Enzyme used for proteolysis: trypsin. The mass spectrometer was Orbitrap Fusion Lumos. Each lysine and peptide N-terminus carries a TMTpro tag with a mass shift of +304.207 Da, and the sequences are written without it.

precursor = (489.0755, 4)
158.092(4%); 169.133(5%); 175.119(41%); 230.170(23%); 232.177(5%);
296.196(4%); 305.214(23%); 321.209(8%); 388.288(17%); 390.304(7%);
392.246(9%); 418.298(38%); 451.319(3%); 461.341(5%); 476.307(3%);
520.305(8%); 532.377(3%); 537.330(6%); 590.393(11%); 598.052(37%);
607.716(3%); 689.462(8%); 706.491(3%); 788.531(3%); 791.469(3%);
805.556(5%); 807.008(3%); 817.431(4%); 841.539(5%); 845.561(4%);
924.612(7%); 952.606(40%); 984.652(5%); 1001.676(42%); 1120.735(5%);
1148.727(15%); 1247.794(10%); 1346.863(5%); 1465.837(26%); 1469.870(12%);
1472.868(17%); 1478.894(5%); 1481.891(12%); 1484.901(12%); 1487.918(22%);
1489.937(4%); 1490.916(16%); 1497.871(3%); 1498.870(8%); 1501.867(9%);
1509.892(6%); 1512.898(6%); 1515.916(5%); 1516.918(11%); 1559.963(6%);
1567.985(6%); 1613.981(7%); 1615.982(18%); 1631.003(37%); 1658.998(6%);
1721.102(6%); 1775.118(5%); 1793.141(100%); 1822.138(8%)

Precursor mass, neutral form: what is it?
1952.273 Da, i.e. (m/z − 1.00728) × 4.

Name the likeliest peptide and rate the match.
SQKPVVVKR
Estimated probability: 99%
Not ruled out: none

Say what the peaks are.
158.09	y_1-NH3
175.12	y_1
296.20	internal-PVV
305.21	cleaved tag
392.25	b_1
520.31	b_2
590.39	y_2-NH3
689.46	y_3-NH3
706.49	y_3
788.53	y_4-NH3
805.56	y_4
924.61	a_3
952.61	b_3
984.65	y_6-NH3
1001.68	y_6
1120.74	a_5
1148.73	b_5
1247.79	b_6
1346.86	b_7

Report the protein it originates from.
Large ribosomal subunit protein eL28 (Rpl28, P41105), residues 120 to 128.

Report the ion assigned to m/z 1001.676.
The annotation at m/z 1001.676 is y_6, which stands for the last 6 residues (PVVVKR), charge 1+.

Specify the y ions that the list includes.
y1, y3, y4 and y6.